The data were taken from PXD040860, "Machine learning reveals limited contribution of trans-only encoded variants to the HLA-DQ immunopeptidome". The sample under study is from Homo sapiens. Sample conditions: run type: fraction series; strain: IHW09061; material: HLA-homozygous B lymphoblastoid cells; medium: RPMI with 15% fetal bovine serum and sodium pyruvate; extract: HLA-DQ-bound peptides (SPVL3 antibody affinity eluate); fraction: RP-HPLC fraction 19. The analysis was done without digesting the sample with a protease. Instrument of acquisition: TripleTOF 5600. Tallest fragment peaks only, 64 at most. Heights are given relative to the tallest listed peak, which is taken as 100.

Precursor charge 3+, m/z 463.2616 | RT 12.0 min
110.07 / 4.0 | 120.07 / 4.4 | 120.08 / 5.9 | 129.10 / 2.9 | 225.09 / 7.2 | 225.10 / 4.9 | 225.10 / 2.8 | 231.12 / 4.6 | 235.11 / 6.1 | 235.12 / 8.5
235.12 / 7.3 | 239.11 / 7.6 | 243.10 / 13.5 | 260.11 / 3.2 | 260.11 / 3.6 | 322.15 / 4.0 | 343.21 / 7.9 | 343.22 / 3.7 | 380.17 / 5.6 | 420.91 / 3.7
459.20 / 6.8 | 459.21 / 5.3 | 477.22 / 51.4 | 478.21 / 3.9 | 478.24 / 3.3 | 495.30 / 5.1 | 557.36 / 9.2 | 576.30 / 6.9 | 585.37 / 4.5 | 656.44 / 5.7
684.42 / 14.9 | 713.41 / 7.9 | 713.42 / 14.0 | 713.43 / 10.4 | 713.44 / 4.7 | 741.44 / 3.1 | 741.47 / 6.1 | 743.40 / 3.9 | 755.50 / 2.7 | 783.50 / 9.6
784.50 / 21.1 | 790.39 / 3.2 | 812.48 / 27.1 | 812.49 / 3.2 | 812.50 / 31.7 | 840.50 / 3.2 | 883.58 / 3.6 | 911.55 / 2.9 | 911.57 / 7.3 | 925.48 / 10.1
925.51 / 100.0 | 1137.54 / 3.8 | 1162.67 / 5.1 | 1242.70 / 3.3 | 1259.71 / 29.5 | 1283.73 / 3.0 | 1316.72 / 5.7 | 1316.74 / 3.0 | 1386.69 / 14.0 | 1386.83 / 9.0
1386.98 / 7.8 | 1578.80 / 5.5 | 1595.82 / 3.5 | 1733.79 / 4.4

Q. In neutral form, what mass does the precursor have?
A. Using (m/z − 1.00728) × 3, the mass is 1386.763 Da.

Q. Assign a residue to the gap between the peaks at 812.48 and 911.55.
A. The step is 99.07; valine (V) has residue mass 99.07 and matches it.

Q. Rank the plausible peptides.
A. AGPIRAFVVPHSH
Posterior probability: 99%

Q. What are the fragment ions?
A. 110.07 [immonium H] | 120.08 [immonium F] | 225.10 [y2-H2O] | 239.11 [y4^2] | 243.10 [y2] | 322.15 [internal PHS] | 380.17 [y3] | 459.20 [y4-H2O] | 477.22 [y4] | 495.30 [b5] | 576.30 [y5] | 684.42 [internal PIRAFV] | 713.41 [b7] | 812.48 [b8] | 911.55 [b9] | 1162.67 [y10] | 1242.70 [y11-NH3] | 1259.71 [y11] | 1316.72 [y12]